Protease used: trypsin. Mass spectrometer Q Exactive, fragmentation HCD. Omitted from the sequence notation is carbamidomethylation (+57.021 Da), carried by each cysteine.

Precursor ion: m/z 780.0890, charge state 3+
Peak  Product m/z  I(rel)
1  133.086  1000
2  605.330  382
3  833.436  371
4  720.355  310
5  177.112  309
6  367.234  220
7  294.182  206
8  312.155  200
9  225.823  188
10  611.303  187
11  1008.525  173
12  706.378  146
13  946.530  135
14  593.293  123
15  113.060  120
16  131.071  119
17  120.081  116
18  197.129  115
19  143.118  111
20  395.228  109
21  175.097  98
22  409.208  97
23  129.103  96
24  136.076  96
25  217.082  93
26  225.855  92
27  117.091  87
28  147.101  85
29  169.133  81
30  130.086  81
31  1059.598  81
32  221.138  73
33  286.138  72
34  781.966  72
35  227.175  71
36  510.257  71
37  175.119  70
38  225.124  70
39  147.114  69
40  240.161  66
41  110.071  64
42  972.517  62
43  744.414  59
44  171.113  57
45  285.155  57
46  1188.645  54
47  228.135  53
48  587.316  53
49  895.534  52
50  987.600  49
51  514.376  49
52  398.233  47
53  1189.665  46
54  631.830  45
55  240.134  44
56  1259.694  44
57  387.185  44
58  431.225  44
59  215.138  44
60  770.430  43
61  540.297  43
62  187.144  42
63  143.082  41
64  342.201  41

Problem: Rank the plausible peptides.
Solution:
* [-17.0265]-QLGLDTLGNIAAELLLDPVDFK, near certain

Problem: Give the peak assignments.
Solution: 147.11: y1, 294.18: y2, 409.21: y3, 605.33: y5, 720.36: y6, 833.44: y7, 946.53: y8, 1059.60: y9, 1188.65: y10, 1259.69: y11, 972.52: y18^2+, 225.12: b2, 395.23: b4, 510.26: b5, 611.30: b6, 1008.53: b10, 129.10: y1-H2O, 130.09: y1-NH3, 587.32: y5-H2O, 770.43: y14-H2O^2+, 593.29: b6-H2O, 706.38: b7-H2O, 197.13: a2, 367.23: a4, 143.08: internal AA, 143.12: internal LG-CO, 171.11: internal LG, 187.14: internal TL-CO, 215.14: internal TL, 217.08: internal DT, 227.18: internal LL, 228.14: internal NI, 285.16: internal LGN, 286.14: internal GLD, 312.16: internal DPV, 342.20: internal LLD, 387.19: internal GLDT, 120.08: immonium F

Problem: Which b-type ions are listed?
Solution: b2, b4, b5, b6 and b10.

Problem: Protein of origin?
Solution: AT-rich interactive domain-containing protein 2 (ARID2, Q68CP9), residues 329 to 350.

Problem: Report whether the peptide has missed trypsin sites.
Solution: Zero missed sites.

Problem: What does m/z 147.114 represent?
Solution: The ion y1 gives the peak at m/z 147.114; it corresponds to the last residue (K), charge 1+.